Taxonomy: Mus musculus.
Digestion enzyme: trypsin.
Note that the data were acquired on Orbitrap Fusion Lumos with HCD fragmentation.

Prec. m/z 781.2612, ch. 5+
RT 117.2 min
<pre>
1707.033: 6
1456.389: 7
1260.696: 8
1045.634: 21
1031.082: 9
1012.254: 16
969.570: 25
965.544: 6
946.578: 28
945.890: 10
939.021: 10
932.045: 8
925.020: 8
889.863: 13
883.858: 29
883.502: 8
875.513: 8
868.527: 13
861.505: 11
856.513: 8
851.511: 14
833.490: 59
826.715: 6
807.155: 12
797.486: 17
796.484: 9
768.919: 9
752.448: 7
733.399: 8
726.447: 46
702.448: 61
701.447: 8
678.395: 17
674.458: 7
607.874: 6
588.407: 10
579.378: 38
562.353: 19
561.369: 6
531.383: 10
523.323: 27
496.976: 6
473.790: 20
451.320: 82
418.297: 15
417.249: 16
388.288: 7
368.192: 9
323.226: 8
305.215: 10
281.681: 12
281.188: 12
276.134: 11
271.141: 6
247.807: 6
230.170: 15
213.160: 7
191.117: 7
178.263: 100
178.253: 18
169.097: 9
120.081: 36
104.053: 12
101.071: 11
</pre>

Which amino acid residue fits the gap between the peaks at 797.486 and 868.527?
A gap of 71.041 fits alanine (A), residue mass 71.037.

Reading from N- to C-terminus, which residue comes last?
Lysine, i.e. K.

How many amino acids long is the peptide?
Peptide length = 28 residues.

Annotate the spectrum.
Q immonium (101.07), M immonium (104.05), F immonium (120.08), internal PA (169.10), internal IV (213.16), internal AAQ (271.14), internal FQ (276.13), y2-NH3++ (281.68), whole tag (305.22), internal PAAQ (368.19), b1 (418.30), y1 (451.32), b2 (531.38), y2-H2O (561.37), y2-NH3 (562.35), y2 (579.38), b3 (588.41), b4 (702.45), y3 (726.45), y4 (797.49), b17+++ (807.16), b5 (833.49), b13++ (851.51), y5 (868.53), b19+++ (889.86), b21+++ (945.89), b6 (946.58), b22+++ (969.57), b23+++ (1012.25), b7 (1045.63)

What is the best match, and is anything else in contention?
[TMTpro]-LLGNMIVIVLGHHLGK[TMTpro]DFTPAAQAAFQK[TMTpro] 0.99

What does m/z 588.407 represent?
m/z 588.407, ion b3, the first 3 residues (LLG), charge 1+.

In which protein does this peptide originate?
Hemoglobin subunit beta-1 (Hbb-b1, P02088), residues 106 to 133 (other genes whose proteins hold it: 3).

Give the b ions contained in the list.
b1, b2, b3, b4, b5, b6, b7, b13, b17, b19, b21, b22 and b23.